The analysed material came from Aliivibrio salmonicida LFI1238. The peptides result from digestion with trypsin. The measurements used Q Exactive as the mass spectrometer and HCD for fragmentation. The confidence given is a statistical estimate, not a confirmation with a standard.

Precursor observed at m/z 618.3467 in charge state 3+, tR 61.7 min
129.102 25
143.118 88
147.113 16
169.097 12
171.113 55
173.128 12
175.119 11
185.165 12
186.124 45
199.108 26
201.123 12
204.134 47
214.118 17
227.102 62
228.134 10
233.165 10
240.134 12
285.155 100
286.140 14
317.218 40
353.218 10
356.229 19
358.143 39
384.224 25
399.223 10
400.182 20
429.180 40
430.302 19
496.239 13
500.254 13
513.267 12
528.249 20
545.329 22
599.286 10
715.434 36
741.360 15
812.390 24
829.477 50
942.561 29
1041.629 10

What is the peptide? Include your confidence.
AVNVPEMAVLNGLDILGK
Reliability: 99%
Alternatives: none

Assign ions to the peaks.
ion	m/z
y_1-H2O	129.102
a_2	143.118
y_1	147.113
b_2	171.113
y_2-H2O	186.124
PE-CO internal	199.108
y_2	204.134
VN internal	214.118
PE internal	227.102
LN internal	228.134
b_3	285.155
GLD internal	286.140
y_3	317.218
a_4	356.229
PEM internal	358.143
b_4	384.224
GLDI internal	399.223
NGLD internal	400.182
PEMA internal	429.180
y_4	430.302
PEMAV internal	528.249
y_5	545.329
y_7	715.434
b_7	741.360
b_8	812.390
y_8	829.477
y_9	942.561
y_10	1041.629

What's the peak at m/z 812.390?
m/z 812.390 is assigned as b_8, that is, the first 8 residues (AVNVPEMA), charge 1+.

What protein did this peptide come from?
Membrane protein (VSAL_I0728, B6EGY6), residues 72 to 89.

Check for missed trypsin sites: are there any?
It has none.